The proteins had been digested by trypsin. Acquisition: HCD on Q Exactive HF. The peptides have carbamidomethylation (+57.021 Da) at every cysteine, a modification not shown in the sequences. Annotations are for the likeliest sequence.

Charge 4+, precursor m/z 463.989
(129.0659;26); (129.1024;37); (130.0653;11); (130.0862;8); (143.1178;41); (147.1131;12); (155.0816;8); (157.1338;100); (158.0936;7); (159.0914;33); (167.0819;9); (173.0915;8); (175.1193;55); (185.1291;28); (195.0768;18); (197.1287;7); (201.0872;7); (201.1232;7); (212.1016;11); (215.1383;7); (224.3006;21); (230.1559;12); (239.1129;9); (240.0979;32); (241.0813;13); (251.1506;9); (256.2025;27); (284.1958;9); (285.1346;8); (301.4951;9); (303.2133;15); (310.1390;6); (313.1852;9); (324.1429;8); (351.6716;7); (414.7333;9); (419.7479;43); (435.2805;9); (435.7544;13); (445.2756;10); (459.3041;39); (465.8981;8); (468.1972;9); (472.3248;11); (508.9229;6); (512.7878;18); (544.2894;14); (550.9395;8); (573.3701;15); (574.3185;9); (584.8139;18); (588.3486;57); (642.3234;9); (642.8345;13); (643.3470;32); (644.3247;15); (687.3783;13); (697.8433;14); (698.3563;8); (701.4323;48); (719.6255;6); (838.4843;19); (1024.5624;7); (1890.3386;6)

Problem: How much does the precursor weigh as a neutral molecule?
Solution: Take the m/z, subtract 1.00728, multiply what remains by 4, and you get 1851.927 Da.

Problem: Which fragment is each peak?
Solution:
157.1338: a2
158.0936: y1-NH3
159.0914: immonium W
175.1193: y1
185.1291: b2
230.1559: y4++
251.1506: internal-HI
303.2133: y2
313.1852: b3
324.1429: internal-WH
419.7479: y7++
459.3041: y4
468.1972: internal-GSWH
512.7878: y8++
584.8139: y10++
588.3486: y5
642.3234: y11++
697.8433: y12-H2O++
701.4323: y6
838.4843: y7
1024.5624: y8

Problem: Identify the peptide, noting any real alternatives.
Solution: AIQQEDGSWHIEGVKR [near certain, 99%]